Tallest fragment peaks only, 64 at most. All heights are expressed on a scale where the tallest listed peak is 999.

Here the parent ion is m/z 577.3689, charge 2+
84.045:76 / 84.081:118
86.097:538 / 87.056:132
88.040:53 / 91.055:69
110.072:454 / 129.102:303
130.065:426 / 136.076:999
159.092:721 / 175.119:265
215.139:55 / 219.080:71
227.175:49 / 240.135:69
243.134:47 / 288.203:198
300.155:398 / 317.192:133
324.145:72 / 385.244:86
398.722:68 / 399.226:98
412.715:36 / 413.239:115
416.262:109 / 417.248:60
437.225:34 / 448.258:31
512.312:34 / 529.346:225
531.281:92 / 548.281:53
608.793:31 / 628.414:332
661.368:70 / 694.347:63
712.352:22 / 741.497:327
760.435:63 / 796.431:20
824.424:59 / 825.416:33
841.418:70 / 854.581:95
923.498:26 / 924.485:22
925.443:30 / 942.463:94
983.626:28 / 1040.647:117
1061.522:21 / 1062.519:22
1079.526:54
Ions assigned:
175.119  y1 +R
317.192  y3 +AA
416.262  y4 +V
529.346  y5 +L
628.414  y6 +V
741.497  y7 +L
854.581  y8 +I
983.626  y9 +E
1040.647  y10 +G
300.155  b3 +IGE
413.239  b4 +I
385.244  a4
84.045  imm(E-H2O)
86.097  imm(L/I)
Matches:
1) IGEILVLVAAR (0.99)
Formula: C53H96N14O14
Mass error: +0.2 ppm
Intensity explained: 36%
Backbone bonds with an ion: 9 of 10
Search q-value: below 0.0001
From protein: Pre-mRNA-processing factor 6 (Prpf6, Q91YR7)
Location: 926-936
Likely co-fragmented peptide: YPIEHGIITNWDDMEKIWHHTFYNELR/6 at m/z 577.11, with y2 288.203, y3 417.248, y5 694.347, y6 841.418, b8 923.498, y7 942.463, y8 1079.526

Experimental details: Taxon: Mus musculus. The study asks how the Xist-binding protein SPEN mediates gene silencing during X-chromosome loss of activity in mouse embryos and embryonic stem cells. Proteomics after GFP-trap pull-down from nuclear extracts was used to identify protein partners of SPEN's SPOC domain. Sample conditions: material: nuclear extract; extract: GFP-trap immunoprecipitate. Proteins were cut into peptides with trypsin. Fragmentation was carried out by HCD, with Q Exactive HF-X as the instrument.